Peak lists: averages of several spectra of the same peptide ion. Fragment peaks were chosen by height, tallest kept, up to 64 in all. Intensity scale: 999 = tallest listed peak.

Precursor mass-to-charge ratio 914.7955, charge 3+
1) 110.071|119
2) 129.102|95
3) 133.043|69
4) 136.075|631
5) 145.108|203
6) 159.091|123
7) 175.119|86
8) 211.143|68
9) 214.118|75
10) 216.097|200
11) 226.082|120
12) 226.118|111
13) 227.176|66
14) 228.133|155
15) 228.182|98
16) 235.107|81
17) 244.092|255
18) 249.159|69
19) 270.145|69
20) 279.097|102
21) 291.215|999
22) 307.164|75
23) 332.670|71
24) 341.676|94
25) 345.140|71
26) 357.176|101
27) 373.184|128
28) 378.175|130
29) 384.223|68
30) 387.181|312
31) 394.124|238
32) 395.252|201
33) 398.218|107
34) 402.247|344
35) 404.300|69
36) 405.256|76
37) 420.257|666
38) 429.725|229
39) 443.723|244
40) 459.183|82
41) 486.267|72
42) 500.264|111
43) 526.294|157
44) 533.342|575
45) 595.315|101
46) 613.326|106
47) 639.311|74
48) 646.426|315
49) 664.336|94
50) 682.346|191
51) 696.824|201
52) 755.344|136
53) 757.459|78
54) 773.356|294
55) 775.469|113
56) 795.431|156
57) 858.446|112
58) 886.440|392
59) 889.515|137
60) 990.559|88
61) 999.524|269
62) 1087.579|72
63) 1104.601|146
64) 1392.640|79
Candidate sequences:
1. [iTRAQ4plex]-LHMSC[Carbamidomethyl]IIYDDFVNTNELIEK[iTRAQ4plex]: high
Chemical formula: C116[13C]6H192N28[15N]2O37S2; Calculated mass: 2741.3648 Da; Residues the ladder does not order: L1-H2, Y8-D9, F11-V12
Assigned peaks:
immonium H	110.071
immonium C(cam)	133.043
immonium Y	136.075
intact tag	145.108
int VN	214.118
int NT	216.097
int NE-H2O	226.082
int II	227.176
int NE	244.092
int YD	279.097
y1	291.215
b4^2+	307.164
int TNE	345.140
int NEL	357.176
b5-H2O^2+	378.175
b5^2+	387.181
int YDD	394.124
b2	395.252
y2-H2O	402.247
y2	420.257
b6^2+	443.723
int NTNE	459.183
b7^2+	500.264
b3	526.294
y3	533.342
b4-H2O	595.315
b4	613.326
b9^2+	639.311
y4	646.426
b10^2+	696.824
b5-H2O	755.344
y5-H2O	757.459
b5	773.356
y5	775.469
a6	858.446
b6	886.440
y6	889.515
y7	990.559
b7	999.524
y8-NH3	1087.579
y8	1104.601
b10	1392.640

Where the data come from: Sample: Plasmodium falciparum. Fragmentation: HCD.